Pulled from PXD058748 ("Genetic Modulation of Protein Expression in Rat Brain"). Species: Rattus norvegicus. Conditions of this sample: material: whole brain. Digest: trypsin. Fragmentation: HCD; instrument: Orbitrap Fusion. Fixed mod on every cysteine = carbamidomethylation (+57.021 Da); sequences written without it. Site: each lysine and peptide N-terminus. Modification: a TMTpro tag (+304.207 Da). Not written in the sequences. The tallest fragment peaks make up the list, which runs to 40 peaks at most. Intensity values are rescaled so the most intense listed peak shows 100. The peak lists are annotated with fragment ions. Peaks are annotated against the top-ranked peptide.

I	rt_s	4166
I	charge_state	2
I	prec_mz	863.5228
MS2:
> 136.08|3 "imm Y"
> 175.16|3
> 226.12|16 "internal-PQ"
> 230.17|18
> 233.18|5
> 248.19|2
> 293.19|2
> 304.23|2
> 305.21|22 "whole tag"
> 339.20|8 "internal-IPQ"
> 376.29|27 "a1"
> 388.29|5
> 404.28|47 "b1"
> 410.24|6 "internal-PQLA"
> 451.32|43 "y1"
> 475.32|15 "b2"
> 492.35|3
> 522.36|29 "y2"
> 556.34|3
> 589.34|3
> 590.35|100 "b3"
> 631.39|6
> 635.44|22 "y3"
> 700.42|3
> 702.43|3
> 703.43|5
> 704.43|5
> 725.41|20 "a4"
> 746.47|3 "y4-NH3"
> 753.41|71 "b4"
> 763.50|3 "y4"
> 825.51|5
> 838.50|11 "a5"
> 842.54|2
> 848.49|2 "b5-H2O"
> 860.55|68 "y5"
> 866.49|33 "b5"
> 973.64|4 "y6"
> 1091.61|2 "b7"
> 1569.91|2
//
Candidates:
- VADYIPQLAK | 99%
Modified residues: only the fixed ones
Elemental formula: C68[13C]14H134N14[15N]4O21
Calculated monoisotopic mass: 1725.0322 Da
Mass error: -0.7 ppm
Backbone bonds with an ion: 9 of 9
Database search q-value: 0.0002
Protein match: Glutaminase kidney isoform, mitochondrial (Gls, P13264)
Residues: 251-260
Taxon: Rattus norvegicus
Residues the ladder does not order: none